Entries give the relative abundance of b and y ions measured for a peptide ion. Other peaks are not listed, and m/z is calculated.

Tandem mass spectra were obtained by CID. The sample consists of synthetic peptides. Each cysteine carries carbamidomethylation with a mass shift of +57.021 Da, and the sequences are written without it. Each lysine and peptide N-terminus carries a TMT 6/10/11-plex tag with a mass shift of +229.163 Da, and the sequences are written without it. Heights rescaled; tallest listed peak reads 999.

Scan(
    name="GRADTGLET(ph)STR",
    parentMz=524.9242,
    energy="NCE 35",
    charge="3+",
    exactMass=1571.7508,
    peaks=[
    (175.1190,50,"y1"),
    (222.1500,30,"b2 2+"),
    (257.6686,10,"b3 2+"),
    (276.1666,40,"y2"),
    (315.1821,999,"b4 2+"),
    (363.1987,300,"y3"),
    (365.7059,40,"b5 2+"),
    (393.6733,10,"y6 2+"),
    (394.2166,50,"b6 2+"),
    (422.1840,20,"y7 2+"),
    (443.2928,10,"b2"),
    (450.7587,70,"b7 2+"),
    (472.7079,50,"y8 2+"),
    (514.3299,30,"b3"),
    (515.2800,300,"b8 2+"),
    (544.2126,30,"y4"),
    (565.7399,20,"y10 2+"),
    (605.7870,50,"b9 2+"),
    (629.3568,20,"b4"),
    (643.7905,10,"y11 2+"),
    (649.3030,10,"b10 2+"),
    (673.2552,20,"y5"),
    (699.8268,20,"b11 2+"),
    (786.3394,20,"y6"),
    (843.3608,20,"y7"),
    (944.4084,130,"y8")
]
)

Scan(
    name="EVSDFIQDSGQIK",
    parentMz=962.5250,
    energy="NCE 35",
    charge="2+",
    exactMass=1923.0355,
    peaks=[
    (359.2128,130,"b1"),
    (376.2757,200,"y1"),
    (458.2812,110,"b2"),
    (489.3598,110,"y2"),
    (545.3132,70,"b3"),
    (559.3243,10,"y8 2+"),
    (617.4184,40,"y3"),
    (660.3402,759,"b4"),
    (674.4398,100,"y4"),
    (761.4719,999,"y5"),
    (783.4222,20,"y12 2+"),
    (807.4086,220,"b5"),
    (876.4988,280,"y6"),
    (920.4927,300,"b6"),
    (1004.5574,170,"y7"),
    (1048.5513,230,"b7"),
    (1117.6415,140,"y8"),
    (1163.5781,869,"b8"),
    (1250.6102,70,"b9"),
    (1264.7098,609,"y9"),
    (1307.6317,30,"b10"),
    (1379.7368,70,"y10"),
    (1435.6903,90,"b11"),
    (1466.7688,140,"y11"),
    (1548.7743,180,"b12"),
    (1565.8373,110,"y12")
]
)

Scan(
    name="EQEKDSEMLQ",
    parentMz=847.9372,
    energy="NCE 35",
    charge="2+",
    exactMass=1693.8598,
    peaks=[
    (359.2128,40,"b1"),
    (487.2714,50,"b2"),
    (544.8030,529,"b5 2+"),
    (588.3190,80,"b6 2+"),
    (616.3140,50,"b3"),
    (652.8403,589,"b7 2+"),
    (718.3606,999,"b8 2+"),
    (774.9026,999,"b9 2+"),
    (973.5718,10,"b4"),
    (1079.5604,50,"y7"),
    (1088.5988,70,"b5"),
    (1175.6309,10,"b6"),
    (1208.6030,10,"y8"),
    (1304.6735,20,"b7"),
    (1336.6616,20,"y9"),
    (1435.7139,30,"b8"),
    (1548.7980,20,"b9")
]
)

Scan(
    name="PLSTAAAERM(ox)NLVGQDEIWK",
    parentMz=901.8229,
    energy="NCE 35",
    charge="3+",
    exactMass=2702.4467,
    peaks=[
    (376.2757,500,"y1"),
    (562.3550,500,"y2"),
    (675.4391,250,"y3"),
    (770.4610,250,"b6"),
    (800.4399,500,"b13 2+"),
    (804.4817,749,"y4"),
    (828.9507,250,"b14 2+"),
    (867.4639,500,"y12 2+"),
    (950.4934,749,"b16 2+"),
    (970.5406,250,"b8"),
    (1015.0147,250,"b17 2+"),
    (1071.5568,500,"b18 2+"),
    (1104.5887,500,"y7"),
    (1132.5808,500,"y18 2+"),
    (1164.5964,250,"b19 2+"),
    (1273.6772,999,"b10")
]
)

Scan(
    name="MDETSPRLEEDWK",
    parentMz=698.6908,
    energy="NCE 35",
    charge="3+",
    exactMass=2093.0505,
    peaks=[
    (361.2107,20,"b1"),
    (376.2757,60,"y1"),
    (476.2376,210,"b2"),
    (523.7606,40,"b7 2+"),
    (524.7792,30,"y6 2+"),
    (562.3550,559,"y2"),
    (580.3026,20,"b8 2+"),
    (605.2802,120,"b3"),
    (644.8239,120,"b9 2+"),
    (651.3562,60,"y8 2+"),
    (677.3820,100,"y3"),
    (706.3279,30,"b4"),
    (709.3452,70,"b10 2+"),
    (745.3961,270,"y10 2+"),
    (766.8586,999,"b11 2+"),
    (793.3599,100,"b5"),
    (806.4246,90,"y4"),
    (809.9174,320,"y11 2+"),
    (859.8983,20,"b12 2+"),
    (867.4308,80,"y12 2+"),
    (935.4672,40,"y5"),
    (1048.5513,40,"y6"),
    (1532.7100,10,"b11")
]
)

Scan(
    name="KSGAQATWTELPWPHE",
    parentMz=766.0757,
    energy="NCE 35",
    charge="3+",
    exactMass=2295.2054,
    peaks=[
    (284.6294,20,"y4 2+"),
    (285.1194,70,"y2"),
    (382.1721,400,"y3"),
    (401.7630,30,"b4 2+"),
    (465.7923,90,"b5 2+"),
    (501.3109,100,"b6 2+"),
    (551.8347,220,"b7 2+"),
    (568.2514,20,"y4"),
    (587.4281,40,"b1"),
    (644.8743,160,"b8 2+"),
    (648.3064,10,"y10 2+"),
    (665.3042,260,"y5"),
    (674.4601,30,"b2"),
    (683.8250,60,"y11 2+"),
    (695.3982,230,"b9 2+"),
    (747.8542,20,"y12 2+"),
    (778.3882,80,"y6"),
    (802.5187,120,"b4"),
    (816.4615,999,"b11 2+"),
    (864.9879,330,"b12 2+"),
    (907.4308,20,"y7"),
    (930.5773,30,"b5"),
    (958.0275,729,"b13 2+"),
    (1001.6144,40,"b6"),
    (1006.5539,20,"b14 2+"),
    (1008.4785,70,"y8"),
    (1102.6621,50,"b7"),
    (1194.5579,30,"y9"),
    (1288.7413,20,"b8"),
    (1295.6055,20,"y10"),
    (1366.6426,10,"y11"),
    (1518.8317,20,"b10"),
    (1631.9158,30,"b11")
]
)